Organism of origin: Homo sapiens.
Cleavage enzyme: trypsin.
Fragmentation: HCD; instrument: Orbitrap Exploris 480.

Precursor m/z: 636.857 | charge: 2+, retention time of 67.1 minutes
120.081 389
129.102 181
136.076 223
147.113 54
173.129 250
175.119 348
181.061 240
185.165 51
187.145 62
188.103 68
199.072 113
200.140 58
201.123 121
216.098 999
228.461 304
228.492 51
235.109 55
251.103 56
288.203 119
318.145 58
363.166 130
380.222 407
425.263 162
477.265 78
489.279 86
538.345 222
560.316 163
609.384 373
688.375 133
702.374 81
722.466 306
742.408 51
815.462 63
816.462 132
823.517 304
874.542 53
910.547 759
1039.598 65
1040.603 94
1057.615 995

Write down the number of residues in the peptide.
Number of residues: 11.

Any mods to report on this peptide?
None.

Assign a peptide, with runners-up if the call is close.
SQFSTLALHLR
Confidence: very high, 99%

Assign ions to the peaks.
120.081: imm F, 175.119: y1, 188.103: a2, 199.072: b2-NH3, 216.098: b2, 235.109: internal FS, 288.203: y2, 363.166: b3, 425.263: y3, 538.345: y4, 609.384: y5, 722.466: y6, 823.517: y7, 910.547: y8, 1039.598: y9-H2O, 1057.615: y9

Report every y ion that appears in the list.
y1, y2, y3, y4, y5, y6, y7, y8 and y9.